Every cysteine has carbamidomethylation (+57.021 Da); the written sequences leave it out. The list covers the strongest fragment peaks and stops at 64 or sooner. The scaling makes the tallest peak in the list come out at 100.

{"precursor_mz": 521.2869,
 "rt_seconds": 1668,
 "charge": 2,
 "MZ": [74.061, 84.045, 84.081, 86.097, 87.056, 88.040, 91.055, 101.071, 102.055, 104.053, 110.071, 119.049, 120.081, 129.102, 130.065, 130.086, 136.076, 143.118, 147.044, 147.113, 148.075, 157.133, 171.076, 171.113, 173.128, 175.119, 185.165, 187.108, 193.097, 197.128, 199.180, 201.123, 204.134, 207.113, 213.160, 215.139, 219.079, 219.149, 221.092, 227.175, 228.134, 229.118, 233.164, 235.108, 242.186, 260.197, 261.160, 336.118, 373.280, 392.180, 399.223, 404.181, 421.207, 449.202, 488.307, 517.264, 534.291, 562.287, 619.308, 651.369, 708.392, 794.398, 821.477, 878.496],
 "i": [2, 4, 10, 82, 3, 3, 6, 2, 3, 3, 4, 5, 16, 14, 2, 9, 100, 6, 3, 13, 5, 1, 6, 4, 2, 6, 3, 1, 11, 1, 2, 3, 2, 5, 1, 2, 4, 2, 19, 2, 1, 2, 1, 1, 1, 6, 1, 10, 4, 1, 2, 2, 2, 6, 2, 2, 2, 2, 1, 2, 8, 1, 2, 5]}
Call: YGLGYDLIK (near certain, 99%)
Theoretical neutral mass: 1040.5542 Da
Mass error: +4.8 ppm
Share of listed intensity explained: 75%
Bonds covered: 8 of 8
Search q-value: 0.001
Precursor neutral mass: 1040.559 Da
Order taken from the database: none
Annotation: 136.076 = Imm-Y, 86.097 = Imm-L/I, 221.092 = b2, 129.102 = y1-H2O, 147.113 = y1, 193.097 = a2, 84.081 = Imm-K-NH3, 336.118 = internal-GYD, 130.086 = y1-NH3, 708.392 = y6, 449.202 = internal-LGYD, 143.118 = internal-GL-CO, 260.197 = y2, 878.496 = y8, 373.280 = y3, 171.113 = internal-GL, 201.123 = internal-DL-CO, 88.040 = Imm-D, 229.118 = internal-DL, 821.477 = y7, 199.180 = internal-LI-CO, 651.369 = y5, 488.307 = y4, 227.175 = internal-LI, 392.180 = internal-YDL, 228.134 = internal-GLG, 242.186 = y2-H2O

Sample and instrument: The peptides come from proteins digested with trypsin. Instrument: Q Exactive; fragmentation: HCD.